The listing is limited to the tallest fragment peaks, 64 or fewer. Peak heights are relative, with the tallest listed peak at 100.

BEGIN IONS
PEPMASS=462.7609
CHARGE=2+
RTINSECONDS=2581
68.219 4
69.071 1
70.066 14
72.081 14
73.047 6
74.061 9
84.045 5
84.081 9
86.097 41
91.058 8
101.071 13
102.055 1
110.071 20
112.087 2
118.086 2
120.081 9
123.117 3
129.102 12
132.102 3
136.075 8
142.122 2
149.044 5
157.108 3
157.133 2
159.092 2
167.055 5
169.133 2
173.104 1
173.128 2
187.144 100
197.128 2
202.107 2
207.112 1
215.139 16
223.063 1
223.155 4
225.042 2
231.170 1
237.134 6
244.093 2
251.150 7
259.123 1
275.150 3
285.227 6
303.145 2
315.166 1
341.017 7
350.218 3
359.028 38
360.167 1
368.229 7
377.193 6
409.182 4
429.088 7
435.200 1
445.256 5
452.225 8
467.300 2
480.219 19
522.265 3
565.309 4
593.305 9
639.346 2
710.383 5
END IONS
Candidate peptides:
#1 TLAGDVHIV - 0.99
Formula: C41H69N11O13 | Calculated monoisotopic mass: 923.5076 Da | Intensity explained: 50% | Cleavages seen: 6 of 8 | From protein: Vacuolar protein sorting-associated protein 29 (VPS29, Q9UBQ0) | Position in protein: 51-59 | Order not shown by the fragments: T1-L2, G4-D5
Ions assigned: y(1) = 118.086 | y(2) = 231.170 | y(3) = 368.229 | y(4) = 467.300 | y(6) = 639.346 | y(7) = 710.383 | b(2) = 215.139 | y(3)-H2O = 350.218 | b(2)-H2O = 197.128 | a(1) = 74.061 | a(2) = 187.144 | int. HI-CO = 223.155 | int. VH = 237.134 | int. AGD = 244.093 | int. HI = 251.150 | int. GDVH = 409.182 | imm V = 72.081 | imm L/I = 86.097 | imm H = 110.071

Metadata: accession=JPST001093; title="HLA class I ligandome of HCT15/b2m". The biological material was derived from Homo sapiens. Was there a digestion step? No, the peptides were measured without protease treatment. Data acquired on Q Exactive.